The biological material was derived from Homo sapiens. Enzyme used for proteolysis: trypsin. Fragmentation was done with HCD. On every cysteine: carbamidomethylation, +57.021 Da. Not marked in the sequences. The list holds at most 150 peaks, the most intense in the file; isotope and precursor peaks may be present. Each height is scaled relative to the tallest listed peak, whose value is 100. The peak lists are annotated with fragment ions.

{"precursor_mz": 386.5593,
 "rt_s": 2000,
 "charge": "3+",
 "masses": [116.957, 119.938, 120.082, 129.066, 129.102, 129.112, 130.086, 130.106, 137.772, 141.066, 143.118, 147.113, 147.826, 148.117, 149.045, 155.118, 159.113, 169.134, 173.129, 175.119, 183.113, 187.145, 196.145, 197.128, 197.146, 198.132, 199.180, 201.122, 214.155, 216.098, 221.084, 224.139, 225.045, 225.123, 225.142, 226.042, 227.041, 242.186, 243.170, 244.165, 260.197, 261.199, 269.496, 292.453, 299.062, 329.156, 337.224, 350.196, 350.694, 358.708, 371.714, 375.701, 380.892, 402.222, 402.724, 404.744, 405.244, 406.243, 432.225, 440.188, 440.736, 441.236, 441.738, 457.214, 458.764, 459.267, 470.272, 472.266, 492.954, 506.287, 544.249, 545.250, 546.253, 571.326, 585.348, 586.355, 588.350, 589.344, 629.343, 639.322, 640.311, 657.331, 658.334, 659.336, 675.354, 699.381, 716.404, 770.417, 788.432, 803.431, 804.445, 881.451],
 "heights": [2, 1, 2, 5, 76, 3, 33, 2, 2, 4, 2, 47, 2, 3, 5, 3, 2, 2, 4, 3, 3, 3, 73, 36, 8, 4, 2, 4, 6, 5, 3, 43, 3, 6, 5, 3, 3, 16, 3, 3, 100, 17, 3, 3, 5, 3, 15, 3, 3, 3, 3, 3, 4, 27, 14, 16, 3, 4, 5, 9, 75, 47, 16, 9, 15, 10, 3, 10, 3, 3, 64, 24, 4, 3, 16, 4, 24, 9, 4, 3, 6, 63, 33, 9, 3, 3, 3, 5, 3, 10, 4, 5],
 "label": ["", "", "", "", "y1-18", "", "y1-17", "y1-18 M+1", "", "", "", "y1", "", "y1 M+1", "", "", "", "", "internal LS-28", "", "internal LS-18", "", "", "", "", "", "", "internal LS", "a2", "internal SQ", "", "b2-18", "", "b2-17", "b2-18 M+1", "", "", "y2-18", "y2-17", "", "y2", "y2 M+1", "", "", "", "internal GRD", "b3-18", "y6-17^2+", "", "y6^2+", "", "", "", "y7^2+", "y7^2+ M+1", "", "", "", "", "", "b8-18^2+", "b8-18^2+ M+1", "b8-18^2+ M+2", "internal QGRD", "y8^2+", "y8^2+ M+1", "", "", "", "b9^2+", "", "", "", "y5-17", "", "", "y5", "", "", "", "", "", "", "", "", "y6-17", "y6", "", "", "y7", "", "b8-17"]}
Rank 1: QLLSQGRDLK
Estimated probability: 99%
Could also be: -
Mods: none
Formula: C49H88N16O16
Calculated mass: 1156.6564 Da
Precursor error: -0.3 ppm
Intensity explained: 56%
Backbone bonds with an ion: 6 of 9
Source protein: Guanine nucleotide-binding protein subunit beta-like protein 1 (GNB1L, Q9BYB4)
Location: 82-91
Taxon: Homo sapiens
Measured neutral mass: 1156.656 Da
Order not shown by the fragments: Q1-L2, G6-D8